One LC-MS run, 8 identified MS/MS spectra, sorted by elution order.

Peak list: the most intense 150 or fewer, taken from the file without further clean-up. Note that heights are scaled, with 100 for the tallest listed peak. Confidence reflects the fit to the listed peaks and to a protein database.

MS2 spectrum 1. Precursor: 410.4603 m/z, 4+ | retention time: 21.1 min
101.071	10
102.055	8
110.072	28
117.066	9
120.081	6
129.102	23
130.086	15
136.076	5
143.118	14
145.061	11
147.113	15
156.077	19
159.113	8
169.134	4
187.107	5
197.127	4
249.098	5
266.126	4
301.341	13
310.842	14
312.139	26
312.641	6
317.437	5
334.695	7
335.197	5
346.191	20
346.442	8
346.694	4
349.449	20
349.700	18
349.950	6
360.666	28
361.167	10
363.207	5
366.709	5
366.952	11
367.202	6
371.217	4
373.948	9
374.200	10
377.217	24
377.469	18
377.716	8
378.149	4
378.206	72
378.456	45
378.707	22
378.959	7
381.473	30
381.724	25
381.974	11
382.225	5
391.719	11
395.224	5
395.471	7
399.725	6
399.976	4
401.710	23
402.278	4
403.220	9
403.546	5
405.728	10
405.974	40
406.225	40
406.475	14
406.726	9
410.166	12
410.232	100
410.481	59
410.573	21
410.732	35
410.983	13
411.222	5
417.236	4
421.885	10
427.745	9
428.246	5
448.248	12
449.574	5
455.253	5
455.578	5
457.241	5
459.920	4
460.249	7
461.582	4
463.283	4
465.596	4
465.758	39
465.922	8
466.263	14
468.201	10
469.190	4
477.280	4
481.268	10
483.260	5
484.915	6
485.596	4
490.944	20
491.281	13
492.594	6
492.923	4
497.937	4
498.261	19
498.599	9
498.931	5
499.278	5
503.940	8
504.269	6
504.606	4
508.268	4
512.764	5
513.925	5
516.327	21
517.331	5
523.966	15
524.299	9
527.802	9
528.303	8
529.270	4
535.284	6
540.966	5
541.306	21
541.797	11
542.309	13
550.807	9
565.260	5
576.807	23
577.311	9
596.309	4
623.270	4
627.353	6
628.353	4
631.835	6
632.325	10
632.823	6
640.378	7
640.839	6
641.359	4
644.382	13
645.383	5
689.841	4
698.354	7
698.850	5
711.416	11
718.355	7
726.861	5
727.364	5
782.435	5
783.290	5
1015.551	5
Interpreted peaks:
101.07: imm. Q
102.06: imm. E
110.07: imm. H
129.10: y1-H2O
130.09: y1-NH3
147.11: y1
159.11: a2
187.11: b2
402.28: y3
484.92: y12^3
499.28: y8-H2O^2
513.93: y13^3
516.33: y4
517.33: y4 iso1
576.81: y9^2
577.31: y9^2 iso1
627.35: y5-NH3
628.35: y5-NH3 iso1
631.84: y10-H2O^2
632.33: y10-NH3^2
632.82: y10-NH3^2 iso1
640.84: y10^2
644.38: y5
645.38: y5 iso1
689.84: y11-NH3^2
698.35: y11^2
698.85: y11^2 iso1
718.36: y12-NH3^2
726.86: y12^2
727.36: y12^2 iso1
1015.55: y8
Ranked matches:
1) VSGN[Deamidated]QHEELQNVRK | 0.95
PTMs: deamidation on N4
Precursor error: -0.0 ppm
Precursor neutral mass: 1637.812 Da
Order not shown by the fragments: E7-L9, V12-R13

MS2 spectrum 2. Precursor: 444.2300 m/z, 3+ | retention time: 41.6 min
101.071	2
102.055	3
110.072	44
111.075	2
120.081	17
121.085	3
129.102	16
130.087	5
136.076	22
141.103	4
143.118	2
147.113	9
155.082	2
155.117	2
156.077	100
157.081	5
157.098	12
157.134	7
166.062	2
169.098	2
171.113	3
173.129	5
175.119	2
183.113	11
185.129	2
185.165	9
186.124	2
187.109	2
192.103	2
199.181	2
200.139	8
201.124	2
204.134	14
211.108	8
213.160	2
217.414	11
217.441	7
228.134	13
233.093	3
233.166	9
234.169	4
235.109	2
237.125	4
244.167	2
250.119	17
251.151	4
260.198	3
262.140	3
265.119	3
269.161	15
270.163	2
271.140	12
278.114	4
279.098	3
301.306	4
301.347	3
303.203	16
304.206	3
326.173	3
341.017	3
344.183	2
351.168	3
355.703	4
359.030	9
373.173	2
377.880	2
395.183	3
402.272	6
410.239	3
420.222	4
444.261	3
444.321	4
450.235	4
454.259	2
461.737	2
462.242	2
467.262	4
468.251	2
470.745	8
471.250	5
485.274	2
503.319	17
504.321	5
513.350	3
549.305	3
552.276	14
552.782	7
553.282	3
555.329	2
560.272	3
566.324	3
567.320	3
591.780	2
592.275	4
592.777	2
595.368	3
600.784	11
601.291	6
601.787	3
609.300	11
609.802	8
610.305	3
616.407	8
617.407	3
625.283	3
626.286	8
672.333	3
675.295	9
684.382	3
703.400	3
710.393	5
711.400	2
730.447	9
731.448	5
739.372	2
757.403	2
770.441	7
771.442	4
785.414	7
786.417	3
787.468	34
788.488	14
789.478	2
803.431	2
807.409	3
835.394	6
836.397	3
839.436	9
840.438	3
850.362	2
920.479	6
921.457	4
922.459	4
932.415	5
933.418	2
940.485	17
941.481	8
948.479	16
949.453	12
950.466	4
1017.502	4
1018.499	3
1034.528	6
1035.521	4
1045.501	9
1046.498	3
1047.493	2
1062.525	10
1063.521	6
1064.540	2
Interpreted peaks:
102.06: imm. E
110.07: imm. H
111.08: imm. H iso1
136.08: imm. Y
156.08: y1
157.08: y1 iso1
200.14: a2
211.11: b2-NH3
228.13: b2
251.15: y2-H2O
269.16: y2
270.16: y2 iso1
355.70: y6^2
420.22: y7^2
461.74: y8-H2O^2
462.24: y8-H2O^2 iso1
470.75: y8^2
471.25: y8^2 iso1
552.28: y9^2
552.78: y9^2 iso1
553.28: y9^2 iso2
595.37: y5
600.78: y10-NH3^2
601.29: y10-NH3^2 iso1
601.79: y10-NH3^2 iso2
609.30: y10^2
609.80: y10^2 iso1
610.31: y10^2 iso2
710.39: y6
711.40: y6 iso1
839.44: y7
840.44: y7 iso1
940.49: y8
941.48: y8 iso1
1034.53: a9
1045.50: b9-NH3
1046.50: b9-NH3 iso1
1047.49: b9-NH3 iso2
1062.53: b9
1063.52: b9 iso1
Ranked matches:
1) INYTEDRAVLH | 0.99
PTMs: none
Precursor error: +0.3 ppm
Precursor neutral mass: 1329.668 Da
Order not shown by the fragments: R7-V9

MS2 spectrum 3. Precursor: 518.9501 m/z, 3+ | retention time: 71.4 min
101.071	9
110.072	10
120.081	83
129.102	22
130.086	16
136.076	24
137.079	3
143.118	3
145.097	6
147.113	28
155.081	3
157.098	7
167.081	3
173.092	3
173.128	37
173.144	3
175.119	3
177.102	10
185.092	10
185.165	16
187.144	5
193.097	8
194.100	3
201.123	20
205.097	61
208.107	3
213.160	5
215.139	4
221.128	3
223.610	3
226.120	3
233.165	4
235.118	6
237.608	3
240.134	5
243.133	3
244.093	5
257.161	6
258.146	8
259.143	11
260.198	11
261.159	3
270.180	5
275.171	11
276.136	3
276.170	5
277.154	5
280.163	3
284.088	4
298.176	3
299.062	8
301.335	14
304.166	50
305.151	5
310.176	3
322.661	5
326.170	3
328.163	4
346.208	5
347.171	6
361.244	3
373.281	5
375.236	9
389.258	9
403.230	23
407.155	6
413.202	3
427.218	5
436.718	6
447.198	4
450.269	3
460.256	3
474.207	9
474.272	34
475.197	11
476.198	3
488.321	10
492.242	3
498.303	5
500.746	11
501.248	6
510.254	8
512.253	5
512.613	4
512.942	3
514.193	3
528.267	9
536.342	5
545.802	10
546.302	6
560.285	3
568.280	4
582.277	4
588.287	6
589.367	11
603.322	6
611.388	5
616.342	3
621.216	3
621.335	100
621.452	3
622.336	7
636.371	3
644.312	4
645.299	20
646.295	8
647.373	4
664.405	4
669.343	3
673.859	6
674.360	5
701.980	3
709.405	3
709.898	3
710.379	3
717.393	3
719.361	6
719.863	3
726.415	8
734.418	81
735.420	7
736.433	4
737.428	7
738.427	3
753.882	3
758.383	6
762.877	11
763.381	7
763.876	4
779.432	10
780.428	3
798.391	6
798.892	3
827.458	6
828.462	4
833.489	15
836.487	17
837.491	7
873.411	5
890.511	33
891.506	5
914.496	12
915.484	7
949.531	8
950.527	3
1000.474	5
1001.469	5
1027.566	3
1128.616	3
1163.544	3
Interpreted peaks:
110.07: imm. H
129.10: y1-H2O
130.09: y1-NH3
147.11: y1
157.10: a2
167.08: b2-H2O
185.09: b2
260.20: y2
270.18: a3
280.16: b3-H2O
298.18: b3
361.24: y3
427.22: b4
498.30: y4
510.25: b5-H2O
528.27: b5
611.39: y5
710.38: b7-H2O
726.42: y6
827.46: y7
828.46: y7 iso1
914.50: y8
1128.62: y10
Ranked matches:
1) PSIETLSTDLHTIK | 0.90
PTMs: none
Precursor error: -1.0 ppm
Precursor neutral mass: 1553.828 Da
Order not shown by the fragments: P1-S2

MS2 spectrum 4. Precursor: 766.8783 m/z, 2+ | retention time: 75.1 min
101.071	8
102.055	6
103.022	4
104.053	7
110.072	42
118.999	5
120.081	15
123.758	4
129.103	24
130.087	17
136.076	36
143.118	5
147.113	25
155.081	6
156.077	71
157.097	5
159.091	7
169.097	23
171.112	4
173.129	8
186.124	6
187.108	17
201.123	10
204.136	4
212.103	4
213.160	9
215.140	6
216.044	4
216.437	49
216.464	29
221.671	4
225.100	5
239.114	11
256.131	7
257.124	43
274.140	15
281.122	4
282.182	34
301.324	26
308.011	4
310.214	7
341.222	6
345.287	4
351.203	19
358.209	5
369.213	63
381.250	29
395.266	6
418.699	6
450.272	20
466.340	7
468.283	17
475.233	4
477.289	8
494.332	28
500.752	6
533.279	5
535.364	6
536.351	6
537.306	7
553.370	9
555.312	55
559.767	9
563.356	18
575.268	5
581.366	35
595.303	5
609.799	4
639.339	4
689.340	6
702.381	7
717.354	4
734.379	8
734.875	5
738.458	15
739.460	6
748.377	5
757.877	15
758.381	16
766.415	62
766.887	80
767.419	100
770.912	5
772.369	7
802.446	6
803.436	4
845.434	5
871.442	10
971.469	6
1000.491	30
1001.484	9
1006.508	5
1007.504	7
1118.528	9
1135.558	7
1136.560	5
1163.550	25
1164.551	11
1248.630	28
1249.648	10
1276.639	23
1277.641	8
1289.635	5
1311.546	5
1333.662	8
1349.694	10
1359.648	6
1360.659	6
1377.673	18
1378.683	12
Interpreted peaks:
102.06: imm. E
104.05: imm. M
110.07: imm. H
136.08: imm. Y
156.08: y1
239.11: y2-H2O
257.12: y2
500.75: b9^2
533.28: y4
689.34: b12^2
757.88: parent-H2O^2
758.38: parent-NH3^2
772.37: b7
871.44: b8
1000.49: b9
1135.56: a10
1136.56: a10 iso1
1163.55: b10
1164.55: b10 iso1
1276.64: b11
1277.64: b11 iso1
1349.69: a12
1359.65: b12-H2O
1360.66: b12-NH3
1377.67: b12
1378.68: b12 iso1
Ranked matches:
1) RAGLNEMVEYITH | 0.98
PTMs: none
Precursor error: -2.1 ppm
Precursor neutral mass: 1531.742 Da
Order not shown by the fragments: R1-M7

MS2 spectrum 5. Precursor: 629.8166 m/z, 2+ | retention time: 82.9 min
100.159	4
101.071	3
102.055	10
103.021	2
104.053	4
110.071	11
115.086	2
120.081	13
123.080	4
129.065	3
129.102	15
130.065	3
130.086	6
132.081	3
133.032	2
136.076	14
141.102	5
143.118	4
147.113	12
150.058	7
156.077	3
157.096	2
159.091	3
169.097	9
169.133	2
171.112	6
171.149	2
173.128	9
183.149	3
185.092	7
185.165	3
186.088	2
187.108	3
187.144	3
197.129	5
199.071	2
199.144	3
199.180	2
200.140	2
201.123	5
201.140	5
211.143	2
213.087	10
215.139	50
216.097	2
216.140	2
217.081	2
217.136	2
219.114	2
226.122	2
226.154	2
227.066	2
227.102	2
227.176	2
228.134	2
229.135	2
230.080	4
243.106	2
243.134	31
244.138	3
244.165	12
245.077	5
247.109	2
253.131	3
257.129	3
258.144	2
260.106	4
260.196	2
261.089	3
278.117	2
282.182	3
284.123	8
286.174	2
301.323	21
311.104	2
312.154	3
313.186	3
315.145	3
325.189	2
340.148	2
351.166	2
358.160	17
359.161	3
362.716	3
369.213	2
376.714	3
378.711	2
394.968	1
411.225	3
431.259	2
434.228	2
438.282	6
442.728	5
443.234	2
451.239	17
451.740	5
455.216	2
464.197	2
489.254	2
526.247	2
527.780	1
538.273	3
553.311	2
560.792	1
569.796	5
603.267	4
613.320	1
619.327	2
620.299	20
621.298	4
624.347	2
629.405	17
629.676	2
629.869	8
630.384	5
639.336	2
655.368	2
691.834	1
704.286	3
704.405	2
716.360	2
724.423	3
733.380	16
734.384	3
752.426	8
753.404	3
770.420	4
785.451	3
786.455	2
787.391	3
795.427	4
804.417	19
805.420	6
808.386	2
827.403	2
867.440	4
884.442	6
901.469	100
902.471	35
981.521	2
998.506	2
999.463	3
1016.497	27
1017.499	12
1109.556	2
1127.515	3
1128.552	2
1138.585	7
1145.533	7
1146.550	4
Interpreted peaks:
101.07: imm. Q
102.06: imm. E
104.05: imm. M
141.10: PA-CO internal
150.06: y1
159.09: imm. W
169.10: PA internal
185.09: DP-CO internal
213.09: DP internal
215.14: a2
216.14: a2 iso1
217.08: ED-CO internal
227.07: ED-H2O internal
243.13: b2
244.14: b2 iso1
245.08: ED internal
260.11: y2-H2O
261.09: y2-NH3
278.12: y2
282.18: PAI internal
284.12: DPA internal
315.15: WQ internal
340.15: b3-H2O
358.16: b3
359.16: b3 iso1
438.28: PAIR internal
442.73: y7-NH3^2
443.23: y7-NH3^2 iso1
451.24: y7^2
451.74: y7^2 iso1
455.22: b4
464.20: y3
526.25: b5
603.27: y4-NH3
620.30: y4
621.30: y4 iso1
639.34: b6
716.36: y5-NH3
733.38: y5
734.38: y5 iso1
787.39: y6-NH3
795.43: b7
804.42: y6
805.42: y6 iso1
884.44: y7-NH3
901.47: y7
902.47: y7 iso1
981.52: b8
999.46: y8-NH3
1016.50: y8
1017.50: y8 iso1
1145.53: y9
Ranked matches:
1) LEDPAIRWQM | 0.99
PTMs: none
Precursor error: +0.8 ppm
Precursor neutral mass: 1257.619 Da
Order not shown by the fragments: none

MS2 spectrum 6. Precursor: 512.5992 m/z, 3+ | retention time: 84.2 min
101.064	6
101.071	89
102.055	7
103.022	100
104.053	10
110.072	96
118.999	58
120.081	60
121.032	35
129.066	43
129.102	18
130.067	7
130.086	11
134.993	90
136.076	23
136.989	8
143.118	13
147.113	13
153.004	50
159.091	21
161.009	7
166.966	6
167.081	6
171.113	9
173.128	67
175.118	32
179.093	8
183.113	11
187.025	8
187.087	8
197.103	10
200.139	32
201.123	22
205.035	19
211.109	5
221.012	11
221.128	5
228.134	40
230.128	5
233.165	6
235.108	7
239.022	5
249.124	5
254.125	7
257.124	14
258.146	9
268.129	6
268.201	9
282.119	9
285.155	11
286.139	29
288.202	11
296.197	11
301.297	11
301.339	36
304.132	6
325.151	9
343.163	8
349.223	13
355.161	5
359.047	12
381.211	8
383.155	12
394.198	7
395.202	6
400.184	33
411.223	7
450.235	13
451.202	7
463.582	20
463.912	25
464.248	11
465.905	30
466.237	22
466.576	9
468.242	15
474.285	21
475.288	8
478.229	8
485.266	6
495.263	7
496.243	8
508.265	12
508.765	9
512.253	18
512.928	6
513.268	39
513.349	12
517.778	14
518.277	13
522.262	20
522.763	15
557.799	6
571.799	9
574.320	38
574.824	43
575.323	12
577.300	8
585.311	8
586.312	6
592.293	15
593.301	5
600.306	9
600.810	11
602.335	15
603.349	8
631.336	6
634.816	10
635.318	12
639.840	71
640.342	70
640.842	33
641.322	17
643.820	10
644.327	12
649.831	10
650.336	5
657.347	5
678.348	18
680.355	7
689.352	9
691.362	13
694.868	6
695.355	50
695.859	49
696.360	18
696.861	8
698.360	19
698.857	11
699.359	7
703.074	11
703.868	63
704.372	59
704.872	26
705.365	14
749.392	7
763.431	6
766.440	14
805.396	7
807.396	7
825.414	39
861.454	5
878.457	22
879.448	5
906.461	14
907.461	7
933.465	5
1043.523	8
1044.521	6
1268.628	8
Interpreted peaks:
101.07: a2
102.06: imm. E
104.05: imm. M
120.08: imm. F
129.07: b2
159.09: imm. W
175.12: y1
257.12: b3
288.20: y2
474.29: y3
475.29: y3 iso1
517.78: y7^2
518.28: y7^2 iso1
522.26: b9-H2O^2
522.76: b9-H2O^2 iso1
574.32: y8^2
574.82: y8^2 iso1
575.32: y8^2 iso2
585.31: y4-NH3
586.31: y4-NH3 iso1
602.34: y4
639.84: y9^2
640.34: y9^2 iso1
640.84: y9^2 iso2
657.35: b6
694.87: y10-H2O^2
695.36: y10-NH3^2
695.86: y10-NH3^2 iso1
696.36: y10-NH3^2 iso2
696.86: y10-NH3^2 iso3
703.87: y10^2
704.37: y10^2 iso1
704.87: y10^2 iso2
878.46: y6
933.47: b8
Ranked matches:
1) GAQMLREFQWLR as its M+1 isotope | 0.90
PTMs: none
Precursor neutral mass: 1534.776 Da (M+1 peak)
Order not shown by the fragments: G1-A2, E7-F8

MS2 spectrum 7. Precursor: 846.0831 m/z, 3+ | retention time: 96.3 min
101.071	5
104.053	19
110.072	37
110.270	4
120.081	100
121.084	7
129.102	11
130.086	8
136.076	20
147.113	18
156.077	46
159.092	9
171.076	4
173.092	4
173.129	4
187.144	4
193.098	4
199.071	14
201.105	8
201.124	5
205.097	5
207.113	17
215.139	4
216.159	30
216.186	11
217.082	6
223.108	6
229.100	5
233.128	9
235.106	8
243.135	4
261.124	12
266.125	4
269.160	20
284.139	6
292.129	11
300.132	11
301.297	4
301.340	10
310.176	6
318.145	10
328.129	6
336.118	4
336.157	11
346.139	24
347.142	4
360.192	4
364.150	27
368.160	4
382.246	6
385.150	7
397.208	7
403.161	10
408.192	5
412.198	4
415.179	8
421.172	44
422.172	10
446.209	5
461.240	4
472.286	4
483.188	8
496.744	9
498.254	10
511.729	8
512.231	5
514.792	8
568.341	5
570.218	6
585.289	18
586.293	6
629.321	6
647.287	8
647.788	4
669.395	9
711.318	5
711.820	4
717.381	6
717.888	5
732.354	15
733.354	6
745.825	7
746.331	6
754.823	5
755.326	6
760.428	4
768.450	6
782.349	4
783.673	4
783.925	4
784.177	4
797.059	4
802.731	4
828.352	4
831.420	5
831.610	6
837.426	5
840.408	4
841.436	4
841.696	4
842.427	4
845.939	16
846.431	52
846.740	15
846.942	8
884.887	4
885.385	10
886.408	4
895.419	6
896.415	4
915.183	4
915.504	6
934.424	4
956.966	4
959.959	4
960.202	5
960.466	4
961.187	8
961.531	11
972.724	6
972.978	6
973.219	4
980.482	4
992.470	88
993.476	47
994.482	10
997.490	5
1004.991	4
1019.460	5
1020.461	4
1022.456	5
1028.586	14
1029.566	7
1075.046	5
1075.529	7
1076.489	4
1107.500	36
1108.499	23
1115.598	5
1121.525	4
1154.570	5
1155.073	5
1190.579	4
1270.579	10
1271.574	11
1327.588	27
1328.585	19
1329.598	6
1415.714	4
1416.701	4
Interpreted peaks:
101.07: imm. Q
104.05: imm. M
110.07: imm. H
136.08: imm. Y
156.08: y1
159.09: imm. W
201.11: a2
229.10: b2
269.16: y2
360.19: PYV internal
382.25: y3
412.20: PWQ internal
415.18: b3
461.24: PYVT internal
511.73: b8^2
512.23: b8^2 iso1
514.79: y9^2
568.34: y5
647.29: b11^2
647.79: b11^2 iso1
669.40: y6
711.32: b12^2
711.82: b12^2 iso1
745.83: b13-H2O^2
746.33: b13-H2O^2 iso1
754.82: b13^2
755.33: b13^2 iso1
768.45: y7
840.41: parent-NH3^3
884.89: b15^2
885.39: b7
934.42: b16^2
997.49: y18^2
1019.46: b18-H2O^2
1022.46: b8
1028.59: y9
1115.60: y10
1121.53: b9
1154.57: y20^2
1155.07: y20^2 iso1
1415.71: y13
Ranked matches:
1) MPWQNVEHVGDQSPYVTSVILH | 0.99
PTMs: none
Precursor error: +2.3 ppm
Precursor neutral mass: 2535.227 Da
Order not shown by the fragments: M1-P2, N5-E7, G10-D11, P14-Y15, S18-V19

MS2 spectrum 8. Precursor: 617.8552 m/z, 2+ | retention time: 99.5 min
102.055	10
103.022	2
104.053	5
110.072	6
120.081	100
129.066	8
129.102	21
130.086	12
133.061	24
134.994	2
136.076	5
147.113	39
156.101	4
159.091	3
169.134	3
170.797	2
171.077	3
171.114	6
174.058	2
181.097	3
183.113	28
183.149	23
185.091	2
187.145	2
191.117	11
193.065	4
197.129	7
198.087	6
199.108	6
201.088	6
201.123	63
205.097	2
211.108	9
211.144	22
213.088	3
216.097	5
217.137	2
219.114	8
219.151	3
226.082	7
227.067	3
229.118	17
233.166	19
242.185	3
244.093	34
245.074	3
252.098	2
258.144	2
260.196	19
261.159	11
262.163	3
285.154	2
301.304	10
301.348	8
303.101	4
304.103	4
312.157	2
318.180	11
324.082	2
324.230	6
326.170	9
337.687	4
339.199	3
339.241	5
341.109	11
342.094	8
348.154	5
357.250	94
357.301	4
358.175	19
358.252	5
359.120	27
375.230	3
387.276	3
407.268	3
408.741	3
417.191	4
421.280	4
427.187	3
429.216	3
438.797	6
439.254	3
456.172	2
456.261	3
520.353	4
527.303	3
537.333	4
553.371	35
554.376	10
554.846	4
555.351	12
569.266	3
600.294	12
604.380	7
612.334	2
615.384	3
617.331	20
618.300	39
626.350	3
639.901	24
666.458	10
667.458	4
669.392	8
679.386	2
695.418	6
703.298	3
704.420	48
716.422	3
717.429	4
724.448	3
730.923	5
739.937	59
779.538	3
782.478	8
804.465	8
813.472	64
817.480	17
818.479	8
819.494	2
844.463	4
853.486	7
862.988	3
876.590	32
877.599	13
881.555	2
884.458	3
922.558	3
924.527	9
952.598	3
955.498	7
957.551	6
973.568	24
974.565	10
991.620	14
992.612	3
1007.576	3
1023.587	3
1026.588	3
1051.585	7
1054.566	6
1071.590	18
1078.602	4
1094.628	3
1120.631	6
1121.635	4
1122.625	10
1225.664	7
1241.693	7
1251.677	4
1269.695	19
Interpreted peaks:
129.10: y1-H2O
130.09: y1-NH3
147.11: y1
216.10: a2
226.08: b2-H2O
227.07: b2-NH3
242.19: y2-H2O
244.09: b2
260.20: y2
324.23: PII internal
326.17: DPI internal
339.24: y3-H2O
341.11: b3-H2O
342.09: b3-NH3
357.25: y3
358.25: y3 iso1
359.12: b3
407.27: IPVP internal
421.28: PIIP internal
438.80: y8^2
439.25: DPII internal
456.17: b4
520.35: PIIPV internal
553.37: y5
554.38: y5 iso1
666.46: y6
667.46: y6 iso1
779.54: y7
876.59: y8
877.60: y8 iso1
991.62: y9
Ranked matches:
1) N[Deamidated]QDPIIPVPLK | 0.85
2) NQ[Deamidated]DPIIPVPLK | 0.15
PTMs: deamidation on N1
Precursor error: -0.8 ppm
Precursor neutral mass: 1233.696 Da
Order not shown by the fragments: N1-Q2, P7-V8

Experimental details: In terms of species, the sample is from Mus musculus. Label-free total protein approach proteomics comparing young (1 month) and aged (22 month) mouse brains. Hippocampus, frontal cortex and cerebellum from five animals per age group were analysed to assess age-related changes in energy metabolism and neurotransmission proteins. The sample: strain: C57BL/10J; extract: SDS lysate, MED FASP LysC and trypsin digest. Proteolysis: trypsin. Spectra were acquired by HCD fragmentation; the instrument was Q Exactive HF.